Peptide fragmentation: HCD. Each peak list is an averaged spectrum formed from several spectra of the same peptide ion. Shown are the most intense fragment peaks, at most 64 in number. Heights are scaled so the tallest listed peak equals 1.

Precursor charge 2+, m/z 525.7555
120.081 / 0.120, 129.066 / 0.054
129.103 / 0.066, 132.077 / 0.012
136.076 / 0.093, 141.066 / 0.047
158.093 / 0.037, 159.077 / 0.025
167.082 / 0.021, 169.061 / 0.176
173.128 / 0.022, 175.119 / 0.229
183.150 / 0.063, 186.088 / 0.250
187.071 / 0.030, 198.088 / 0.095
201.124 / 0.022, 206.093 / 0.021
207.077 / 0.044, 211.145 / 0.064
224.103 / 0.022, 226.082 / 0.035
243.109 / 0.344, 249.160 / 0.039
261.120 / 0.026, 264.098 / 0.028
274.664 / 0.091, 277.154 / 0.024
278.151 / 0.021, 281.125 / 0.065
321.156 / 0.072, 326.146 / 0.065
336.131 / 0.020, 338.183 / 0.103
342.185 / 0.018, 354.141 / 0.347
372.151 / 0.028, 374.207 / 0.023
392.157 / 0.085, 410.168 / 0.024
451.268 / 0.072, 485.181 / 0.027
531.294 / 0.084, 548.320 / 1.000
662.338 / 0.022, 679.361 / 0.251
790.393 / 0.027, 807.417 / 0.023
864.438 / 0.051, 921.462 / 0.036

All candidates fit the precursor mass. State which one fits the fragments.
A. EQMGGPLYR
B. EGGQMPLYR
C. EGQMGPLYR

Best fit: B
Matching the b and y ions to the spectrum gives 7 for A, 11 for B and 8 for C.

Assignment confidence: 99%
Annotated peaks:
175.119 y1 +R
338.183 y2 +Y
451.268 y3 +L
548.320 y4 +P
274.664 y4++
679.361 y5 +M
807.417 y6 +Q
864.438 y7 +G
921.462 y8 +G
187.071 b2 +EG
372.151 b4 +GQ
158.093 y1-NH3
321.156 y2-NH3
531.294 y4-NH3
662.338 y5-NH3
790.393 y6-NH3
169.061 b2-H2O
226.082 b3-H2O
354.141 b4-H2O
485.181 b5-H2O
159.077 a2
183.150 int. PL-CO
186.088 int. GQ
211.145 int. PL
243.109 int. GGQ
249.160 int. LY-CO
277.154 int. LY
342.185 int. MPL
374.207 int. PLY
136.076 imm(Y)